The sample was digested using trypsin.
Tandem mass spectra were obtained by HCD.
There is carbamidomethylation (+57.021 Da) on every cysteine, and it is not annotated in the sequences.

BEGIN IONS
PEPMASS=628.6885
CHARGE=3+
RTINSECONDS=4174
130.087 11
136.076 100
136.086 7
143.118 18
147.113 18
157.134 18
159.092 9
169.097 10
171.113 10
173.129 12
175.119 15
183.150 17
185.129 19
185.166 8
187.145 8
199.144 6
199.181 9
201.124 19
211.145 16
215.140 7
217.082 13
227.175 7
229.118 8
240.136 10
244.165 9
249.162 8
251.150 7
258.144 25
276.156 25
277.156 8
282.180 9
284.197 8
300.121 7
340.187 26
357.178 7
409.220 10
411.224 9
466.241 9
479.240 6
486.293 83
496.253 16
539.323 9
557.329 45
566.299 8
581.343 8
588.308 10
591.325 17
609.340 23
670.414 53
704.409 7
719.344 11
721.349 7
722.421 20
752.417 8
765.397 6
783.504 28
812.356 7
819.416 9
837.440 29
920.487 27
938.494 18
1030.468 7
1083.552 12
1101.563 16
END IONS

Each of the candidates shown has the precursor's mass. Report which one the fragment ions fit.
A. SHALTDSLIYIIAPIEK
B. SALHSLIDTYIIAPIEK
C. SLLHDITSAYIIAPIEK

SALHSLIDTYIIAPIEK, option B. Matched ions (b and y): 9 for A, 13 for B and 11 for C.

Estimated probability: 0.99
Marked peaks: [(136.076, "immonium Y"), (486.293, "y4"), (670.414, "y6"), (557.329, "y5"), (837.440, "b8"), (783.504, "y7"), (920.487, "b9-18"), (340.187, "internal-PIE"), (258.144, "y2-18"), (276.156, "y2"), (609.340, "b6"), (722.421, "b7"), (201.124, "internal-SL"), (185.129, "internal-AL"), (157.134, "internal-AL-28"), (147.113, "y1"), (938.494, "b9"), (591.325, "b6-18"), (183.150, "internal-PI-28"), (1101.563, "b10"), (496.253, "b5"), (211.145, "internal-PI"), (217.082, "internal-DT"), (173.129, "internal-SL-28"), (1083.552, "b10-18"), (130.087, "y1-17"), (409.220, "b4"), (169.097, "internal-AP"), (199.181, "internal-LI-28"), (539.323, "y5-18"), (282.180, "internal-IAP"), (411.224, "internal-APIE"), (244.165, "a3"), (277.156, "internal-YI"), (229.118, "internal-ID"), (249.162, "internal-YI-28"), (581.343, "a6"), (251.150, "internal-LH"), (227.175, "internal-LI"), (704.409, "b7-18")]